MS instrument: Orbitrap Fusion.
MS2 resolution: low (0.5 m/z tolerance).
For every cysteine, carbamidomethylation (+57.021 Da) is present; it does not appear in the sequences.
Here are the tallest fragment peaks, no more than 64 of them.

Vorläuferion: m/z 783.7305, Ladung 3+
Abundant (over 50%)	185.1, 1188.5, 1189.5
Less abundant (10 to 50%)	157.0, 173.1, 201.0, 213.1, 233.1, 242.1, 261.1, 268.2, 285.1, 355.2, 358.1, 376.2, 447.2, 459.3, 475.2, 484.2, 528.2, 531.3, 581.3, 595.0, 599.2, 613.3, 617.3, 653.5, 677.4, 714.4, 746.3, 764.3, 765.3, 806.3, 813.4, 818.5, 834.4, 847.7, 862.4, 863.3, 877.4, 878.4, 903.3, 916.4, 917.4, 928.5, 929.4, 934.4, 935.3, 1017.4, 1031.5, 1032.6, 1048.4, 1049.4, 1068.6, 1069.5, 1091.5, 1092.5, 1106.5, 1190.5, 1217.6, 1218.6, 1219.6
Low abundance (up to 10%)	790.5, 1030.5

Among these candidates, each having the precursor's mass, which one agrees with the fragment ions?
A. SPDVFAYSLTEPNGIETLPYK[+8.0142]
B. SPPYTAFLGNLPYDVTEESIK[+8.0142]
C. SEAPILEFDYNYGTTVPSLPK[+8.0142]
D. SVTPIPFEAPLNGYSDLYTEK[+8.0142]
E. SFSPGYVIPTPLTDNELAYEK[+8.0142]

Choice B, SPPYTAFLGNLPYDVTEESIK[+8.0142].

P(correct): 0.99
Ions assigned:
a2: 157.0
b2: 185.1
y2: 268.2
y3: 355.2
y4: 484.2
b5-H2O: 528.2
b11 2+: 581.3
y10 2+: 595.0
b6-H2O: 599.2
y5: 613.3
b6: 617.3
y6: 714.4
b7-H2O: 746.3
b7: 764.3
b7 M+1: 765.3
y7: 813.4
b15 2+: 818.5
b8: 877.4
b9-H2O: 916.4
b9-H2O M+1: 917.4
y8: 928.5
y8 M+1: 929.4
b9: 934.4
b9 M+1: 935.3
b10-H2O: 1030.5
b19-H2O 2+: 1032.6
b10: 1048.4
b10 M+1: 1049.4
y9: 1091.5
y9 M+1: 1092.5
y10: 1188.5
y10 M+1: 1189.5